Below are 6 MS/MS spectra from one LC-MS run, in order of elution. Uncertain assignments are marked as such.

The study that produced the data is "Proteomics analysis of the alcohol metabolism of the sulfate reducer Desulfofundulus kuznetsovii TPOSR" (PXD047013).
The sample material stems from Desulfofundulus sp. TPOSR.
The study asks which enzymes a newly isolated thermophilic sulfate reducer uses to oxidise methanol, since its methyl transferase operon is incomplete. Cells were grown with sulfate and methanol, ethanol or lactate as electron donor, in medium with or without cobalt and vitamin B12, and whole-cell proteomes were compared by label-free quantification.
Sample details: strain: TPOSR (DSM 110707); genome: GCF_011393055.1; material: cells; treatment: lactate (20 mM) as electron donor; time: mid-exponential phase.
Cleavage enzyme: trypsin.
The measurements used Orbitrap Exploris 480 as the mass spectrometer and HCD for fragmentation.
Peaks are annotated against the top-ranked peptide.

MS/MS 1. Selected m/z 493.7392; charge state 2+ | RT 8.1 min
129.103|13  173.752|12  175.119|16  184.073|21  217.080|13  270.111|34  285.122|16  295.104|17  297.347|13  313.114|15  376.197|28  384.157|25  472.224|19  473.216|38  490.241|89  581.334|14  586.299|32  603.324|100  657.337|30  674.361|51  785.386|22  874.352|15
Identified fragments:
175.12,y1 +R
376.20,y3 +SN
490.24,y4 +N
603.32,y5 +I
674.36,y6 +A
785.39,y7 +E(-18.01)
313.11,b4
384.16,b5 +A
472.22,y4-18
473.22,y4-17
586.30,y5-17
657.34,y6-17
184.07,b3-18
295.10,b4-18
285.12,a4
270.11,SE(-18.01)A internal
Best match: GGSE(-18.01)AINSNR
Posterior probability: 0.75
Close rivals: GGS(-18.01)EAINSNR (prob. 0.15)
The fragments leave the site open.
Observed mass: 985.464 Da

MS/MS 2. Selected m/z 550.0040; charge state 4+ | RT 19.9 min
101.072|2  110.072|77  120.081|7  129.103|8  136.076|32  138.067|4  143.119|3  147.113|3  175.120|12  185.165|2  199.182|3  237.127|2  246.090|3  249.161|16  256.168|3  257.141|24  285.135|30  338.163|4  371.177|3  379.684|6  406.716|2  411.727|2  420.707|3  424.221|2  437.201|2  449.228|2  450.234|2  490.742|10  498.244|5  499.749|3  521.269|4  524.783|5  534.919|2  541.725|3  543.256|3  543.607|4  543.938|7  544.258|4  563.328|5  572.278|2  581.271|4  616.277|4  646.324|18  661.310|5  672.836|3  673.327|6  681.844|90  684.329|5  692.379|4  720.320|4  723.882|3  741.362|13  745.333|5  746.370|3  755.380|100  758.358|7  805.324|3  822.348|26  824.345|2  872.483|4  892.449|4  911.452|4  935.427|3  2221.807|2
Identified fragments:
175.12,y1 +R
498.24,y4 +DAH
661.31,y5 +Y
758.36,y6 +P
379.68,y6^2+
437.20,y7^2+ +D
684.33,b6
371.18,b7^2+ +G
420.71,b8^2+ +V
449.23,b9^2+ +G
499.75,b10^2+ +T
581.27,b11^2+ +Y
720.32,b13^2+ +YD
490.74,b10-18^2+
572.28,b11-18^2+
110.07,H immonium
120.08,F immonium
136.08,Y immonium
Best match: FGRDHAGVGTYYDPYDAHR
Posterior probability: 0.99
Close rivals: none in contention
Matched intensity: 30%
Observed mass: 2195.987 Da
Termini: one end was not made by the enzyme

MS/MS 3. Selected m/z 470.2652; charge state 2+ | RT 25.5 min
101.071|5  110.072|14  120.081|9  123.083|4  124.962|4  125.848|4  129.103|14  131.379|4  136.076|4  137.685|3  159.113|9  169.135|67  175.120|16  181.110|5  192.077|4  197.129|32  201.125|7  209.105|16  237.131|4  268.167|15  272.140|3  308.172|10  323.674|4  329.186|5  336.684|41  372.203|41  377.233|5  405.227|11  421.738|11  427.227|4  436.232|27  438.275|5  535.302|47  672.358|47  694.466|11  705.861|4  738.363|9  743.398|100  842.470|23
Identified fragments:
175.12,y1 +R
436.23,y3 +FN
535.30,y4 +V
672.36,y5 +H
336.68,y5^2+
743.40,y6 +A
372.20,y6^2+
842.47,y7 +V
421.74,y7^2+
197.13,b2 +PV
268.17,b3 +A
405.23,b4 +H
272.14,y2-17
169.14,a2
377.23,a4
181.11,AH-28 internal
209.11,AH internal
308.17,VAH internal
110.07,H immonium
120.08,F immonium
Best match: PVAHVFNR
Posterior probability: 0.99
Close rivals: none in contention
Matched intensity: 83%
Observed mass: 938.516 Da
Termini: one end was not made by the enzyme

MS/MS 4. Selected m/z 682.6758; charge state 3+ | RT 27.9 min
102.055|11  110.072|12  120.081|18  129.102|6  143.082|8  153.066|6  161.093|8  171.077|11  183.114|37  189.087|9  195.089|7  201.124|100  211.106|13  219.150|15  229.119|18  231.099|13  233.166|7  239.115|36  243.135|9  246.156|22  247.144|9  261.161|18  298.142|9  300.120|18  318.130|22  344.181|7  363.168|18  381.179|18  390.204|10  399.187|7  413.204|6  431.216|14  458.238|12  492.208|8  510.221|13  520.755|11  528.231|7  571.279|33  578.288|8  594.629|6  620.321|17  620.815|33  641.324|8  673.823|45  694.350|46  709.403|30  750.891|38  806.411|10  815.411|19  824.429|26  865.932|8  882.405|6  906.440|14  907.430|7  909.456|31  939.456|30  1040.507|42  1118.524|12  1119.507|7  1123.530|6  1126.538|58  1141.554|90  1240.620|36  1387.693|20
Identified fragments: none
Best match: unassigned
Observed mass: 2045.006 Da

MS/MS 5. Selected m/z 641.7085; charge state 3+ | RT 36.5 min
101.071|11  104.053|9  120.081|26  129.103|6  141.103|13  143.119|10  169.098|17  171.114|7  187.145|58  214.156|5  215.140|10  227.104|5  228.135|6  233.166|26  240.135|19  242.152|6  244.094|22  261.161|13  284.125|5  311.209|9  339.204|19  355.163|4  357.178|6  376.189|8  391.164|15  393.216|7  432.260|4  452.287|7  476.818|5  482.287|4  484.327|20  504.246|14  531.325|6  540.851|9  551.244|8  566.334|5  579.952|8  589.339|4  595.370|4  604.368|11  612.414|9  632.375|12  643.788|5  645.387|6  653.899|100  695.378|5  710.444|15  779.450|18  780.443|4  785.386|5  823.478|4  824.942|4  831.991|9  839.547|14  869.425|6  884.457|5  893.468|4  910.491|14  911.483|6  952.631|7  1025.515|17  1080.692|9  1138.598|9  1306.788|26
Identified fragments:
484.33,y4
612.41,y5 +K
839.55,y7 +NI
952.63,y8 +L
476.82,y8^2+
1080.69,y10 +GA
540.85,y10^2+
1306.79,y12 +PE
653.90,y12^2+
710.44,y13^2+ +I
831.99,y15^2+ +DQ
261.16,b2 +IF
376.19,b3 +D
504.25,b4 +Q
645.39,y12-17^2+
823.48,y15-17^2+
233.17,a2
214.16,QI-28 internal
227.10,PE internal
228.14,LN internal
242.15,QI internal
244.09,DQ internal
284.13,PEG internal
339.20,QIP internal
355.16,PEGA internal
357.18,DQI internal
391.16,FDQ internal
101.07,Q immonium
120.08,F immonium
Best match: IFDQIPEGALNIKPIRV
Posterior probability: 0.99
Close rivals: none in contention
Matched intensity: 56%
Observed mass: 1922.104 Da
Termini: one end was not made by the enzyme

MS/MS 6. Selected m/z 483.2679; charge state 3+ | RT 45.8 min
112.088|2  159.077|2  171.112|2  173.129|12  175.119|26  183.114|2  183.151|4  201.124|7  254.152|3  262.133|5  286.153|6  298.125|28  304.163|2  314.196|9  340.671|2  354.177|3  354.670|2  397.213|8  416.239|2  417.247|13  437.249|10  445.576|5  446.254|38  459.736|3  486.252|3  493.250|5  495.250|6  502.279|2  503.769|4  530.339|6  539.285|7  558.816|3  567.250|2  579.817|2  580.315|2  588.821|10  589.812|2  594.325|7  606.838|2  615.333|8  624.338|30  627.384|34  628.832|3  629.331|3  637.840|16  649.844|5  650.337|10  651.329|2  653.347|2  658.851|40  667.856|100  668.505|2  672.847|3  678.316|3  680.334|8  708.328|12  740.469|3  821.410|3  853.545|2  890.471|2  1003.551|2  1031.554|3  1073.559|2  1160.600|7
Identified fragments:
175.12,y1 +R
304.16,y2 +E
417.25,y3 +L
627.38,y5 +PI
314.20,y5^2+
740.47,y6 +L
853.55,y7 +L
503.77,y8^2+ +D(+37.95)
539.29,y9^2+ +A
588.82,y10^2+ +V
624.34,y11^2+ +A
667.86,y12^2+ +S
445.58,y12^3+
201.12,b2 +IS
708.33,b7
821.41,b8 +L
1031.55,b10 +PI
286.15,y2-18
495.25,y8-17^2+
579.82,y10-18^2+
615.33,y11-18^2+
658.85,y12-18^2+
183.11,b2-18
254.15,b3-18
173.13,a2
680.33,a7
1003.55,a10
159.08,SA internal
171.11,AV internal
112.09,R-17 immonium
580.32,y10-18^2+ M+1
Best match: ISAVADLLPILER, carrying a calcium ion in place of two protons (+37.947 Da) at an undetermined site
Posterior probability: 0.90
Close rivals: none in contention
Observed mass: 1446.782 Da